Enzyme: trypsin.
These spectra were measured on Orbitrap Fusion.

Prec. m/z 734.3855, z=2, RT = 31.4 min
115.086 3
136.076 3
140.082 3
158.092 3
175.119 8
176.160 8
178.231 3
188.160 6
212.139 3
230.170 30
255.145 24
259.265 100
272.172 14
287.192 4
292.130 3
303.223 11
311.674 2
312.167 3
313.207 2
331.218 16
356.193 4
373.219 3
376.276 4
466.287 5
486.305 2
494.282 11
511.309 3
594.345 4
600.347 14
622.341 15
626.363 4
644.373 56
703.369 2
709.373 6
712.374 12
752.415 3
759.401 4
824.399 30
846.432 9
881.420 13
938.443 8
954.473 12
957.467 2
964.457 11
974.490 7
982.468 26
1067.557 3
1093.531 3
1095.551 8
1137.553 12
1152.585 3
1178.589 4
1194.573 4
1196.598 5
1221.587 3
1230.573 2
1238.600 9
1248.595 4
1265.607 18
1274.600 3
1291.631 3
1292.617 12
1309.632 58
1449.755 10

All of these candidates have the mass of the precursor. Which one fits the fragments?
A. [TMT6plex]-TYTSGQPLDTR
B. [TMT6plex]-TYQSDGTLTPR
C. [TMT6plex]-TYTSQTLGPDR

B; [TMT6plex]-TYQSDGTLTPR. b and y ions that find a matching peak: 5 for A, 18 for B and 5 for C.

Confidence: 0.99
Assignments: 644.373 [y6]; 824.399 [b5]; 230.170 [whole tag]; 982.468 [b7]; 255.145 [y2-17]; 331.218 [b1]; 622.341 [b3]; 272.172 [y2]; 881.420 [b6]; 1137.553 [y10]; 954.473 [a7]; 964.457 [b7-18]; 494.282 [b2]; 303.223 [a1]; 846.432 [y8]; 1095.551 [b8]; 175.119 [y1]; 974.490 [y9]; 709.373 [b4]; 466.287 [a2]; 1196.598 [b9]; 356.193 [y3-17]; 759.401 [y7]; 626.363 [y6-18]; 594.345 [a3]; 1178.589 [b9-18]; 136.076 [Imm-Y]; 158.092 [y1-17]; 373.219 [y3]; 1067.557 [a8]; 292.130 [internal YQ]; 957.467 [y9-17]; 486.305 [y4]